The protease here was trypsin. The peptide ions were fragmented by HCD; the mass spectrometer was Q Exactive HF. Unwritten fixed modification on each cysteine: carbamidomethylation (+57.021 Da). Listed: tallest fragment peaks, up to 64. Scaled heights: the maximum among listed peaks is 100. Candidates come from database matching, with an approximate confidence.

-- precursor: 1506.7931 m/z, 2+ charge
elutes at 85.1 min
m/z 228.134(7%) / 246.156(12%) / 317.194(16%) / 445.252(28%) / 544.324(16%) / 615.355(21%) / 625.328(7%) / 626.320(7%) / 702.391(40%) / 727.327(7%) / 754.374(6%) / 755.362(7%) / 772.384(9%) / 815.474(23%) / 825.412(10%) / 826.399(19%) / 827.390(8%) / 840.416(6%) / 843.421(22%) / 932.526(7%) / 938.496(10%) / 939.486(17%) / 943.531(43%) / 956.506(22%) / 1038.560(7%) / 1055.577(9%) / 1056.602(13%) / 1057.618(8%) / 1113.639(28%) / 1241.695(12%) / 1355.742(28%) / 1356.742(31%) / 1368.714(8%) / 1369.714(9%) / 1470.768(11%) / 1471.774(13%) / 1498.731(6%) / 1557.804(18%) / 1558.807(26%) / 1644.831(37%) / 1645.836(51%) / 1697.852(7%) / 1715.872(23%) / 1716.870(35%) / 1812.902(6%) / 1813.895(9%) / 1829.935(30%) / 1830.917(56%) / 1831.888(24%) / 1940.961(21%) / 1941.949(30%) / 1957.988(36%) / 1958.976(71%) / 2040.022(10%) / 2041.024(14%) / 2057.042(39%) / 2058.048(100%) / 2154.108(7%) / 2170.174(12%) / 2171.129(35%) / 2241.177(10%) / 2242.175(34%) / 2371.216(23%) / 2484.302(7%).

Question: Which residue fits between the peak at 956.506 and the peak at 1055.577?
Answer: The separation is 99.071, consistent with valine (V) at residue mass 99.068.

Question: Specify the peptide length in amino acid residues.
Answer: Residues: 29.

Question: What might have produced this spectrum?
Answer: VQNTSLEAIVQNASSDNQGIQLSAVQAAR
Chance of being right: 0.90
Runners-up: none

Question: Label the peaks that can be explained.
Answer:
228.134 → b2+
246.156 → y2+
317.194 → y3+
445.252 → y4+
544.324 → y5+
615.355 → y6+
625.328 → b6-H2O+
626.320 → b6-NH3+
702.391 → y7+
754.374 → b7-H2O+
755.362 → b7-NH3+
772.384 → b7+
815.474 → y8+
825.412 → b8-H2O+
826.399 → b8-NH3+
843.421 → b8+
938.496 → b9-H2O+
939.486 → b9-NH3+
943.531 → y9+
956.506 → b9+
1055.577 → b10+
1113.639 → y11+
1241.695 → y12+
1355.742 → y13+
1356.742 → y13+ M+1
1368.714 → b13+
1369.714 → b13+ M+1
1470.768 → y14+
1471.774 → y14+ M+1
1557.804 → y15+
1558.807 → y15+ M+1
1644.831 → y16+
1645.836 → y16+ M+1
1697.852 → y17-H2O+
1715.872 → y17+
1716.870 → y17+ M+1
1812.902 → y18-NH3+
1813.895 → y18-NH3+ M+1
1940.961 → y19-NH3+
1941.949 → y19-NH3+ M+1
1957.988 → y19+
1958.976 → y19+ M+1
2040.022 → y20-NH3+
2041.024 → y20-NH3+ M+1
2057.042 → y20+
2241.177 → y22+

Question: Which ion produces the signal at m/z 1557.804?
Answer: m/z 1557.804 is due to y15+, that is, the last 15 residues (SDNQGIQLSAVQAAR), charge 1+.

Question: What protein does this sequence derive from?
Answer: Importin subunit alpha-3 (KPNA4, O00629), residues 68 to 96.

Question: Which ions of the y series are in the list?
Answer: y2, y3, y4, y5, y6, y7, y8, y9, y11, y12, y13, y14, y15, y16, y17, y19, y20 and y22.

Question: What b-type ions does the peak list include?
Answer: b2, b7, b8, b9, b10 and b13.